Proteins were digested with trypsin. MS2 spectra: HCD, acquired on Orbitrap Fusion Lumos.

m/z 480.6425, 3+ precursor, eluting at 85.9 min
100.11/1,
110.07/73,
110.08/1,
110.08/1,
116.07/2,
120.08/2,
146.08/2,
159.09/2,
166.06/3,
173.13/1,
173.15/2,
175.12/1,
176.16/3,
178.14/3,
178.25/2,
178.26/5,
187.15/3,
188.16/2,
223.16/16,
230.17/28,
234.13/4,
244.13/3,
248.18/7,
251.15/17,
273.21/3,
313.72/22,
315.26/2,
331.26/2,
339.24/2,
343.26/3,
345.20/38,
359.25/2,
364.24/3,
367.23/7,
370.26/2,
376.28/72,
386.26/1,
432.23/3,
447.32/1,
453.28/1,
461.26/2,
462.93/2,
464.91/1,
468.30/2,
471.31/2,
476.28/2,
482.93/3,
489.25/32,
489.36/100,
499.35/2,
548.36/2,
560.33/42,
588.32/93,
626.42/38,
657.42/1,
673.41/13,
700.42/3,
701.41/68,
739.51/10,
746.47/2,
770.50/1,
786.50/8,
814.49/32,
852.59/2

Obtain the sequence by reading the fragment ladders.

For the precursor at m/z 480.6425 in charge state 3+, the neutral mass is 1438.906 Da.

With water plus a proton (19.018) as the starting point, the y ladder from the C-terminus reads:
y1 376.28: +357.26 = K(+229.16)
y2 489.36: +113.08 = L/I
y3 626.42: +137.06 = H
y4 739.51: +113.09 = L/I
y5 852.59: +113.08 = L/I
Step from the last y ion to MH+: 587.32 = a gap that this step does not resolve

b series from the N-terminal end, starting value H+ (1.007):
b1 345.20: +344.19 = tentatively D, after taking off the terminal +229.16
b2 432.23: +87.03 = S
b3 489.25: +57.02 = G
b4 588.32: +99.07 = V
b5 701.41: +113.09 = L/I
b6 814.49: +113.08 = L/I
The gap from the last b ion to the whole peptide (MH+, less water) is 607.41, which corresponds to a gap that this step does not resolve

These steps get as far as [gap 344.19]SGVLLHLK(+229.16), leaving the gaps open. Each L may be isoleucine.

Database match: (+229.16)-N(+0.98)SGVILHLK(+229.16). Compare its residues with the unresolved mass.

- (+229.16)-N(+0.98): calculated 344.190, observed 344.19
Total: 1438.891 Da calculated, 1438.906 Da from the precursor.

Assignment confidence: 99%
Fragment matches: [(110.07, "imm. H"), (223.16, "int LH-CO"), (230.17, "whole tag"), (244.13, "int SGV"), (251.15, "int LH"), (313.72, "y3++"), (345.20, "b1"), (359.25, "y1-NH3"), (364.24, "int ILH"), (370.26, "y4++"), (376.28, "y1"), (432.23, "b2"), (461.26, "a3"), (476.28, "b7++"), (489.25, "b3"), (489.36, "y2"), (548.36, "y8++"), (560.33, "a4"), (588.32, "b4"), (626.42, "y3"), (673.41, "a5"), (701.41, "b5"), (739.51, "y4"), (786.50, "a6"), (814.49, "b6"), (852.59, "y5")]